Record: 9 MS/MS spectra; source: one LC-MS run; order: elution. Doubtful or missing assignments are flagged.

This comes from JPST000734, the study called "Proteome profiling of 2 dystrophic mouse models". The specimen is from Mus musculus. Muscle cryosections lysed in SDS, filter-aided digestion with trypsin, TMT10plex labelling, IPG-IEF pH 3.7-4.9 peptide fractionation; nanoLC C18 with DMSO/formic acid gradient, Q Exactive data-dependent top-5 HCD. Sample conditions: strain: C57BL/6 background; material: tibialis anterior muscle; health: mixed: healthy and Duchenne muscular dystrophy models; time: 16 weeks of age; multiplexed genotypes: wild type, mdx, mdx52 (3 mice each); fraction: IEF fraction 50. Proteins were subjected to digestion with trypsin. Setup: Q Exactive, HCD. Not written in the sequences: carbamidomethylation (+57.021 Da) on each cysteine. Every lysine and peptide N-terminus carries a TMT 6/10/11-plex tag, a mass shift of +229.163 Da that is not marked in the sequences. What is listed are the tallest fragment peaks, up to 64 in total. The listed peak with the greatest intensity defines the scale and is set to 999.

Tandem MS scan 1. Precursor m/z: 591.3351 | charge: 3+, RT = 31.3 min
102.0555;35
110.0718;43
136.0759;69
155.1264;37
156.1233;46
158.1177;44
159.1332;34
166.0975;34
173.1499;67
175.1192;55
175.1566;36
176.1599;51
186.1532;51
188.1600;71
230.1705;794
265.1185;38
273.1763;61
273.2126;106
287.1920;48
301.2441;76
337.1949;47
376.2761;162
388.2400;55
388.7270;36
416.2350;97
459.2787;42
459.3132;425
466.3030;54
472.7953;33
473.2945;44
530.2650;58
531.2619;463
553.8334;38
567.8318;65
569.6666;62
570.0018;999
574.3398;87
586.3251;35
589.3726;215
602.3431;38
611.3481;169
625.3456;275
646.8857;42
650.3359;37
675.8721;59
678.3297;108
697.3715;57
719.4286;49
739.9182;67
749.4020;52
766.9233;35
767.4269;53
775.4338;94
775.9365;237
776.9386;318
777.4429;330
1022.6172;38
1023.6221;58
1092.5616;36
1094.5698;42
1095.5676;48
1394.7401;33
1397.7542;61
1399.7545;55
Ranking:
1) GEDFVKN(deam)M(ox)K - 55%
Ions assigned:
102.0555  imm E
230.1705  tag ion
287.1920  b1+
376.2761  y1+
388.2400  a2+
416.2350  b2+
459.3132  y2-CH4SO+
531.2619  b3+
567.8318  b6++
570.0018  prec-CH4SO+++
574.3398  y3-CH4SO+
625.3456  b7++
650.3359  a4+
678.3297  b4+

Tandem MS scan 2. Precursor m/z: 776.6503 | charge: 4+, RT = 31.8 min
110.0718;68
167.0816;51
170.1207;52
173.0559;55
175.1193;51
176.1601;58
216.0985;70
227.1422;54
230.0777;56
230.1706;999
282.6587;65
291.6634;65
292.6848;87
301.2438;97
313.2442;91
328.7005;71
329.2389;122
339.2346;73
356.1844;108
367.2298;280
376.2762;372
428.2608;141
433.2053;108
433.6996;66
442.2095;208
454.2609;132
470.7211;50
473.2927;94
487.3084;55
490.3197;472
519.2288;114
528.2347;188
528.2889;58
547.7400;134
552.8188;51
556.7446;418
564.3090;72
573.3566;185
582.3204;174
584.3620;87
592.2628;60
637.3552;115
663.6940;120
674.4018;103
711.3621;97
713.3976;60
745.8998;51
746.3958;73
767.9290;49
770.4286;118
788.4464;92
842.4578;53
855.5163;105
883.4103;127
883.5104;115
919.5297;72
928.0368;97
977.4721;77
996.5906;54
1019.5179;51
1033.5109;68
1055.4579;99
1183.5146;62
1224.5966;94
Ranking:
1) HSQEGN(deam)GDGAPEKEGLLANTM(ox)NK isolated at M+2 - 65%
Ions assigned:
110.0718  imm H
173.0559  internal GN(deam)
216.0985  internal SQ
230.0777  internal GN(deam)G
230.1706  tag ion
282.6587  b3-H2O++
291.6634  b3++
339.2346  a1+
356.1844  b4++
367.2298  b1+
376.2762  y1+
433.2053  b6-H2O++
433.6996  b6-NH3++
442.2095  b6++
454.2609  b2+
470.7211  b7++
473.2927  y2-NH3+
487.3084  internal EK
490.3197  y2+
519.2288  b8-H2O++
528.2347  b8++
547.7400  b9-H2O++
556.7446  b9++
564.3090  b3-H2O+
573.3566  y3-CH4SO+
582.3204  b3+
584.3620  internal PEK
592.2628  b10++
637.3552  y3+
674.4018  y4-CH4SO+
711.3621  b4+
770.4286  internal PEKEG
788.4464  y5-CH4SO+
883.4103  b6+
883.5104  internal PEKEGL
1033.5109  b16++
1055.4579  b8+
1183.5146  b10+
1224.5966  b20-NH3++

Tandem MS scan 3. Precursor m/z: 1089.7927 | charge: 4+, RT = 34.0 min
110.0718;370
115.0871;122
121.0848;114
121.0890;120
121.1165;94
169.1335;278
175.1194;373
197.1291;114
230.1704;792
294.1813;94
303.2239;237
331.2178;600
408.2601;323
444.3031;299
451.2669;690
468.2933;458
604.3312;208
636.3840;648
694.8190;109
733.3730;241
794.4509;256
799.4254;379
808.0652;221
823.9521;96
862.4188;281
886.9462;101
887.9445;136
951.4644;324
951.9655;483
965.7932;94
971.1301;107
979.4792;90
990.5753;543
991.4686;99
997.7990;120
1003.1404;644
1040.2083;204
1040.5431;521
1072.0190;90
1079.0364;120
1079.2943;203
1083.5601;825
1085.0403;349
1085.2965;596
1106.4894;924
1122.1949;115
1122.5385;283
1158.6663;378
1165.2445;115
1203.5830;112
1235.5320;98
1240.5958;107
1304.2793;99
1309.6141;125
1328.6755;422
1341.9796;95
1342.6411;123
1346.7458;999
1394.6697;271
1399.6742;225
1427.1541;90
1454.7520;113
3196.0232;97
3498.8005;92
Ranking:
1) TLCEEEDEGHIRPQQAAARPSSAEDTSPAPVSAPAPPVR isolated at M+3 - 65%
2) TLCEEEDEGHIRPQ(deam)QAAARPSSAEDTSPAPVSAPAPPVR isolated at M+2 - 10%
3) TLCEEEDEGHIRPQQ(deam)AAARPSSAEDTSPAPVSAPAPPVR isolated at M+2 - 10%
Species: Mus musculus
Ions assigned (best match):
110.0718  imm H
169.1335  internal PV-CO
175.1194  y1+
197.1291  internal PV
230.1704  tag ion
294.1813  internal PPV
303.2239  a1+
331.2178  b1+
444.3031  b2+
451.2669  y4-NH3+
468.2933  y4+
604.3312  b3+
636.3840  y6+
733.3730  b4+
794.4509  y8+
862.4188  b5+
990.5753  y10+
991.4686  b6+
1003.1404  b25+++
1040.2083  y31+++
1040.5431  y31+++ isotope
1106.4894  b7+
1158.6663  y12+
1235.5320  b8+
1346.7458  y14+

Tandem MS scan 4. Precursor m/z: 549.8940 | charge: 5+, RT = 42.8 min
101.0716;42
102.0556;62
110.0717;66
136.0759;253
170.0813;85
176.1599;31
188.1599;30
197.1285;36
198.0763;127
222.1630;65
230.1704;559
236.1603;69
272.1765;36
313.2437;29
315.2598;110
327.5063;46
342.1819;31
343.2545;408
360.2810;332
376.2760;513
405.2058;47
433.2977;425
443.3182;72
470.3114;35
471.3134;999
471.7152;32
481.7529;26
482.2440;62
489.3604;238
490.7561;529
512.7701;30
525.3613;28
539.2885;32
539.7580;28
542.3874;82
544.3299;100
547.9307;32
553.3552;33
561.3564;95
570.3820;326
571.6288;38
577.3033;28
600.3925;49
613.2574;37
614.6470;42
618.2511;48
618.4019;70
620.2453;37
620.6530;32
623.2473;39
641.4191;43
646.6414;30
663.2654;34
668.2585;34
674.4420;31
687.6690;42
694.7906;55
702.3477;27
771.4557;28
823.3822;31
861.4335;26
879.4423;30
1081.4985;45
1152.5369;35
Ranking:
1) LQVASDENYKDPTNLQGK plus a calcium ion in place of two protons (+37.947 Da), site not determined - 40%
Ions assigned:
101.0716  imm Q
136.0759  imm Y
230.1704  tag ion
315.2598  a1+
343.2545  b1+
376.2760  y1+
433.2977  y2+
443.3182  a2+
471.3134  b2+
542.3874  a3+
544.3299  y3-NH3+
553.3552  b3-NH3+
561.3564  y3+
570.3820  b3+
641.4191  b4+
674.4420  y4+
702.3477  y14+++
771.4557  y5-NH3+

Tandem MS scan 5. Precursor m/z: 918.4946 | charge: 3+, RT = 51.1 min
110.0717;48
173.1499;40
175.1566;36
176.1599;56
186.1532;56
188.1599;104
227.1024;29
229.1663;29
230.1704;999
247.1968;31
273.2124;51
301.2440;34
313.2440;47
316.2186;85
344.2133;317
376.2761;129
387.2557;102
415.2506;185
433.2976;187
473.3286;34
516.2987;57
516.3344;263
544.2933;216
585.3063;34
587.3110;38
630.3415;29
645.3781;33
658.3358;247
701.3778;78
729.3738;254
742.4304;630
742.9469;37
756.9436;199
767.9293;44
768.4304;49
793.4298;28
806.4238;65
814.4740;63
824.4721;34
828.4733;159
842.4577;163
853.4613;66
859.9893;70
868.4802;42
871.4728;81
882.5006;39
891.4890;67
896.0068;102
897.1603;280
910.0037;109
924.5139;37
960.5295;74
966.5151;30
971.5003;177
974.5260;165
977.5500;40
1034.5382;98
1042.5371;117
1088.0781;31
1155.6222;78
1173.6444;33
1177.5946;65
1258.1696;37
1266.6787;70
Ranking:
1) NAENAIEALKE(me)YEPEM(ox)GK - 80%
2) NAENAIEALKE(me)YEP(ox)EMGK - 10%
Ions assigned (best match):
227.1024  internal EP
230.1704  tag ion
316.2186  a1+
344.2133  b1+
376.2761  y1+
387.2557  a2+
415.2506  b2+
433.2976  y2+
516.2987  a3+
516.3344  y3-CH4SO+
544.2933  b3+
630.3415  a4+
645.3781  y4-CH4SO+
658.3358  b4+
701.3778  a5+
729.3738  b5+
742.4304  y5-CH4SO+
756.9436  b10++
793.4298  internal KE(me)YE
806.4238  y5+
828.4733  b11++
842.4577  b6+
871.4728  y6-CH4SO+
897.1603  prec-CH4SO+++
910.0037  b12++
971.5003  b7+
974.5260  b13++
1034.5382  y7-CH4SO+
1042.5371  b8+
1155.6222  b9+
1177.5946  y8-CH4SO+

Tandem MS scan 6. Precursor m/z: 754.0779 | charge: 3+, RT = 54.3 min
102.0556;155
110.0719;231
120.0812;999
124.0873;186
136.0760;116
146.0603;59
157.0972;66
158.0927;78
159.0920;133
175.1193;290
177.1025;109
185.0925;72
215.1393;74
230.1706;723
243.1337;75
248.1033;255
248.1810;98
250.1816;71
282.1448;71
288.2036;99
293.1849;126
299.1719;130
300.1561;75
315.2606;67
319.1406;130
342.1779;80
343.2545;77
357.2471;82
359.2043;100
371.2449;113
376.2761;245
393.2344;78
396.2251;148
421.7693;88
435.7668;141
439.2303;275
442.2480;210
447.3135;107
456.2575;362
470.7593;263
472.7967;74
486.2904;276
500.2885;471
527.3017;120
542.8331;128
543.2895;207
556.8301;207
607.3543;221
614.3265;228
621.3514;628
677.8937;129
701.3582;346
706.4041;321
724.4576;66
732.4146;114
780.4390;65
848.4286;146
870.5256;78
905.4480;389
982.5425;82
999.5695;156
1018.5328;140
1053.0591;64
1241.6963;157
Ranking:
1) LRLEEELELGFSASPPSR isolated at M+1 - 99%
Elemental formula: C97[13C]4H164N25[15N]O32 | Species: Mus musculus | Residues whose order the peaks leave open: L3-E4, P16-S17
Ions assigned:
102.0556  imm E
120.0812  imm F
157.0972  internal SP-CO
158.0927  y1-NH3+
175.1193  y1+
185.0925  internal SP
215.1393  internal LE-CO
230.1706  tag ion
243.1337  internal LE
250.1816  b2++
282.1448  internal SPP
300.1561  internal ELG
315.2606  a1+
342.1779  y3-NH3+
343.2545  b1+
359.2043  y3+
371.2449  b4++
435.7668  b5++
439.2303  y4-NH3+
456.2575  y4+
500.2885  b6++
543.2895  y5+
556.8301  b7++
614.3265  y6+
621.3514  b8++
677.8937  b9++
701.3582  y7+
706.4041  b10++
724.4576  b4-NH3+
848.4286  y8+
870.5256  b5+
905.4480  y9+
982.5425  b6-NH3+
999.5695  b6+
1018.5328  y10+
1241.6963  b8+

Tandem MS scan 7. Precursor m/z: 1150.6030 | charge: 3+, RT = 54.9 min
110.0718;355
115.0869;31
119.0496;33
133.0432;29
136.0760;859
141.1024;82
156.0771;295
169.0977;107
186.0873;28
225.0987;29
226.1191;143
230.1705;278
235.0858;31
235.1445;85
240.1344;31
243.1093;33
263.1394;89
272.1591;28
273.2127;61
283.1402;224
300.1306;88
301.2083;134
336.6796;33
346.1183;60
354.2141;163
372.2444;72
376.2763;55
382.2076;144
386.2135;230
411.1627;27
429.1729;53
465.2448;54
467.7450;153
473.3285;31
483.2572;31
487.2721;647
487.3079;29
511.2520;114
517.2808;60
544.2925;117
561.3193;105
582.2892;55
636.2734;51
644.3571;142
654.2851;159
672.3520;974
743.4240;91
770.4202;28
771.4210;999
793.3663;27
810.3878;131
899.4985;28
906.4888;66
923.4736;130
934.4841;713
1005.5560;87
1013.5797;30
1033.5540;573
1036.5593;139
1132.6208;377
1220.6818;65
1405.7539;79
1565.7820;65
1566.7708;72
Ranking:
1) AADGQVYVVPAGGVEAGLCGQALLLRPQEGSH isolated at M+1 - 99%
Elemental formula: C147[13C]4H243N42[15N]O47S | Species: Mus musculus | Residues whose order the peaks leave open: P10-L18, G20-Q21, A22-L23, P27-Q28
Ions assigned:
110.0718  imm H
133.0432  imm C(cam)
136.0760  imm Y
141.1024  internal PA-CO
156.0771  y1+
169.0977  internal PA
186.0873  internal GQ
225.0987  y2-H2O+
226.1191  internal PQ
230.1705  tag ion
235.1445  internal VY-CO
243.1093  y2+
263.1394  internal VY
273.2127  a1+
283.1402  internal PAGG
300.1306  y3+
301.2083  b1+
346.1183  internal CGQ
372.2444  b2+
382.2076  internal PAGGV
411.1627  y4-H2O+
429.1729  y4+
487.2721  b3+
511.2520  internal PAGGVE
544.2925  b4+
636.2734  y6-H2O+
644.3571  a5+
654.2851  y6+
672.3520  b5+
743.4240  a6+
771.4210  b6+
793.3663  y7-NH3+
810.3878  y7+
906.4888  a7+
923.4736  y8+
934.4841  b7+
1005.5560  a8+
1033.5540  b8+
1036.5593  y9+
1132.6208  b9+
1220.6818  y11+
1405.7539  y13+
1565.7820  y14+

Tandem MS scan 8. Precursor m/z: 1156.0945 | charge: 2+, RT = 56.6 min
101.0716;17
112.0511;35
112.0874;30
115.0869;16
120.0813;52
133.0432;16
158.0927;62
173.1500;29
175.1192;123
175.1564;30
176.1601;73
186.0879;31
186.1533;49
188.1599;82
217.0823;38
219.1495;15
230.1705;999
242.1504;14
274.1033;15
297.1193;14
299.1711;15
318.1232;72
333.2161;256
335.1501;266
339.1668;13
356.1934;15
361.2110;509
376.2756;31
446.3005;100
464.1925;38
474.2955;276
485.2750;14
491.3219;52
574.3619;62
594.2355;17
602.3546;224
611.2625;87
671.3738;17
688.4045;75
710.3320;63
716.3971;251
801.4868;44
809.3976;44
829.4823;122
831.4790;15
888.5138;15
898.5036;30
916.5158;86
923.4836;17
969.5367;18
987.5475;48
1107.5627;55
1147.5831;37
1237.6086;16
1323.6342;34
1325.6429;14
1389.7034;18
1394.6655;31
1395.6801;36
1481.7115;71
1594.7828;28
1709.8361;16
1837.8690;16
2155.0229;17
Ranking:
1) MLQNLSASEGQLVVFECR isolated at M+1 - 99%
Elemental formula: C96[13C]4H165N26[15N]O31S2 | Species: Mus musculus | Residues whose order the peaks leave open: S8-E9, G10-L12
Ions assigned:
101.0716  imm Q
112.0874  imm R-NH3
120.0813  imm F
133.0432  imm C(cam)
158.0927  y1-NH3+
175.1192  y1+
186.0879  internal GQ
217.0823  internal SE
230.1705  tag ion
242.1504  internal LQ
274.1033  internal SEG
299.1711  internal GQL
318.1232  y2-NH3+
333.2161  a1+
335.1501  y2+
356.1934  internal LQN
361.2110  b1+
446.3005  a2+
464.1925  y3+
474.2955  b2+
574.3619  a3+
594.2355  y4-NH3+
602.3546  b3+
611.2625  y4+
688.4045  a4+
710.3320  y5+
716.3971  b4+
801.4868  a5+
809.3976  y6+
829.4823  b5+
888.5138  a6+
898.5036  b6-H2O+
916.5158  b6+
969.5367  b7-H2O+
987.5475  b7+
1107.5627  y9+
1323.6342  y11+
1394.6655  y12+
1395.6801  y12+ isotope
1481.7115  y13+
1594.7828  y14+

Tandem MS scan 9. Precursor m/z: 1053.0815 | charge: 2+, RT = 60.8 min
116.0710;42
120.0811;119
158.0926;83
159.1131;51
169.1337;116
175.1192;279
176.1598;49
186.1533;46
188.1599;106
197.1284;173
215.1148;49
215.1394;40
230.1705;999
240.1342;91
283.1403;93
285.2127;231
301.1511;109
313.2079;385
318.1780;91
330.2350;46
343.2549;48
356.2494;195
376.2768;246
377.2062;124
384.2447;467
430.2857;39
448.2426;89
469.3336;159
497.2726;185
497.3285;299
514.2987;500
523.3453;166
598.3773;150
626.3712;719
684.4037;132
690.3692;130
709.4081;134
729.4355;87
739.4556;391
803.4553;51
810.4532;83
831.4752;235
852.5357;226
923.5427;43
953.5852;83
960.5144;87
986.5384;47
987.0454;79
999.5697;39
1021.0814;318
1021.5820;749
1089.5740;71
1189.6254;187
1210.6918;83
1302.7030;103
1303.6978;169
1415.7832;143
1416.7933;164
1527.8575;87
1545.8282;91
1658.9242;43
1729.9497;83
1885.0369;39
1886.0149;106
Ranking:
1) M(ox)ALELLTQEFGIPVE(me)R - 90%
Elemental formula: C92[13C]4H158N21[15N]O28S | Species: Mus musculus | Residues whose order the peaks leave open: L3-E4, T7-Q8, G11-I12, P13-V14
Ions assigned:
120.0811  imm F
158.0926  y1-NH3+
175.1192  y1+
230.1705  tag ion
301.1511  y2-NH3+
318.1780  y2+
377.2062  b1+
384.2447  b2-CH4SO+
448.2426  b2+
497.2726  y4-NH3+
497.3285  b3-CH4SO+
514.2987  y4+
626.3712  b4-CH4SO+
684.4037  y6+
690.3692  b4+
739.4556  b5-CH4SO+
803.4553  b5+
831.4752  y7+
852.5357  b6-CH4SO+
953.5852  b7-CH4SO+
960.5144  y8+
999.5697  b7-H2O+
1021.0814  prec-CH4SO++
1021.5820  prec-CH4SO++ isotope
1189.6254  y10+
1210.6918  b9-CH4SO+
1302.7030  y11+
1415.7832  y12+
1416.7933  y12+ isotope
1527.8575  b12-CH4SO+